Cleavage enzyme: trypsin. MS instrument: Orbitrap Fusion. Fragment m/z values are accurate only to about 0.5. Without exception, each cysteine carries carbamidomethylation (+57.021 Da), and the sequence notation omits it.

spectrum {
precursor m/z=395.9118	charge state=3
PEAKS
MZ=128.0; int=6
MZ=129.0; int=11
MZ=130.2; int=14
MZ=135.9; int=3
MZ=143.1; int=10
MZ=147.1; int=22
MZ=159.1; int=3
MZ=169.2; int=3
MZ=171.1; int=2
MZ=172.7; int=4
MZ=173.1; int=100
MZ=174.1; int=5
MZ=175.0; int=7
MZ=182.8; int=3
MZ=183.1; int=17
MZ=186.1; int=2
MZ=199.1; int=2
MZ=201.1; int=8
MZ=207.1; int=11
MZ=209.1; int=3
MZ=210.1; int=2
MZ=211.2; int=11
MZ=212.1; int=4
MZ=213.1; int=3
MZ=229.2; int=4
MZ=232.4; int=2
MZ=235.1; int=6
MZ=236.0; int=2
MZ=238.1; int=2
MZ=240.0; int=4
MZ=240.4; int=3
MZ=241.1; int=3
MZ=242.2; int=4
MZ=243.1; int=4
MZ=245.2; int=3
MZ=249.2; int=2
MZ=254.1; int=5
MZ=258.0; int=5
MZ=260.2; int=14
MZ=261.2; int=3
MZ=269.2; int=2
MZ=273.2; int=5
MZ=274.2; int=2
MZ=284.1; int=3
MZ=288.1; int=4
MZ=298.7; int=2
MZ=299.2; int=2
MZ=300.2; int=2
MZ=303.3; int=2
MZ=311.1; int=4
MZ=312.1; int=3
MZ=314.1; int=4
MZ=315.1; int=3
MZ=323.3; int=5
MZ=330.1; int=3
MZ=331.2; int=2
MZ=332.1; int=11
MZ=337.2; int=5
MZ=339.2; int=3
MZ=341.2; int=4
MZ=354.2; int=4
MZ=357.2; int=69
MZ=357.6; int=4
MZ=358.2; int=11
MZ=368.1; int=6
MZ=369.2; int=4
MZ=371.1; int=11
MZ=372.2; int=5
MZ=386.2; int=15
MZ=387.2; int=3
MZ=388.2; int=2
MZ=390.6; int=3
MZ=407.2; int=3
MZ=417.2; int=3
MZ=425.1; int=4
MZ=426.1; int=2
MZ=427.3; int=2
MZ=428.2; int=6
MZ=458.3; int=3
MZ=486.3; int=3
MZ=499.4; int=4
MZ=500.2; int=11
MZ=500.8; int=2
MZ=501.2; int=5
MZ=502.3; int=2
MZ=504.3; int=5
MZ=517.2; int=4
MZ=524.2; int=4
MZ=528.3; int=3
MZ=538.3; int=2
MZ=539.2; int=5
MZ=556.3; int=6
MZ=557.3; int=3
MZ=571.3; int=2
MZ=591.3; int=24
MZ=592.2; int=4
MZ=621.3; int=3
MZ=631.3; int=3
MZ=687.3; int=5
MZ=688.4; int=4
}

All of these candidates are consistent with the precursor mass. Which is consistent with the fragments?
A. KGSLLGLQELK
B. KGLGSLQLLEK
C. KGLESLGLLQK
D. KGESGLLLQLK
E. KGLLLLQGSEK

Option A, KGSLLGLQELK. Number of matched b and y ions: 11 for A, 7 for B, 9 for C, 8 for D and 9 for E.

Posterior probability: 0.99
Annotated peaks: 147.1 [y1], 260.2 [y2], 687.3 [y6], 186.1 [b2], 273.2 [b3], 386.2 [b4], 129.0 [y1-H2O], 371.1 [y3-H2O], 500.2 [y4-NH3], 387.2 [b4 isotope]